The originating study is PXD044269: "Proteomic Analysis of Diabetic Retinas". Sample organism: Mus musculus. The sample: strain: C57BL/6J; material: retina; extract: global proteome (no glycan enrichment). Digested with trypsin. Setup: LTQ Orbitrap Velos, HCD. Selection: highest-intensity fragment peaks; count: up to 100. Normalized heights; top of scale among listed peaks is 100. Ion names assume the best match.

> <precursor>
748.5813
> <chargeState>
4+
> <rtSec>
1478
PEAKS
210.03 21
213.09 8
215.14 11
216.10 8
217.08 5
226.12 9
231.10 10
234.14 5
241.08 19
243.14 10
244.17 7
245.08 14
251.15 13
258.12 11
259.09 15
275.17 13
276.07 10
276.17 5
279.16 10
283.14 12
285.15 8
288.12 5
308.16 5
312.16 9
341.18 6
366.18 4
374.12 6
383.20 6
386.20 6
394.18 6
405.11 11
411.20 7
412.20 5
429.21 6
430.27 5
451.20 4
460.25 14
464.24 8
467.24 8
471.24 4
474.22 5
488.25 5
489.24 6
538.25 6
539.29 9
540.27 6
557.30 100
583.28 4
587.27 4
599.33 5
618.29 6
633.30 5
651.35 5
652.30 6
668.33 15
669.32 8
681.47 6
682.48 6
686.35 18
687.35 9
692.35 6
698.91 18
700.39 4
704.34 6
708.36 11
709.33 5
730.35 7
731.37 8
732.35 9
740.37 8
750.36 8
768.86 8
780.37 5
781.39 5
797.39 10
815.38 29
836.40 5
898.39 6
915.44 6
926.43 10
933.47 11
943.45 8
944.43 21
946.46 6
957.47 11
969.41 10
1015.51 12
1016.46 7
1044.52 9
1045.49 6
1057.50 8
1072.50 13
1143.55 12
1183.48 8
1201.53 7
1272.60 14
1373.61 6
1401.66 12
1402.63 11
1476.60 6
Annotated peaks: {"275.17": "y3 +GAK", "460.25": "y5 +GQ", "557.30": "y6 +P", "279.16": "y6++", "686.35": "y7 +E", "815.38": "y8 +E", "944.43": "y9 +E", "1057.50": "y10 +L", "1015.51": "b9", "1143.55": "b10 +Q", "1272.60": "b11 +E", "1401.66": "b12 +E", "386.20": "y4-NH3", "540.27": "y6-NH3", "668.33": "y7-H2O", "669.32": "y7-NH3", "797.39": "y8-H2O", "926.43": "y9-H2O", "312.16": "b3-H2O", "283.14": "internal PGQ", "374.12": "internal DEE", "405.11": "internal EC[Carbamidomethyl]D", "411.20": "internal PGQGA"}
Assignment: VTEGTIREEQEEC[Carbamidomethyl]DEELEEEPGQGAK
How sure: 90%
Next best: none
PTMs: carbamidomethylation on C13
Elemental formula: C120H191N33O54S
Error: +0.9 ppm
Backbone bonds with an ion: 11 of 25
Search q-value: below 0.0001
Residues whose order the peaks leave open: V1-E9, C13-E16, G22-Q23, G24-K26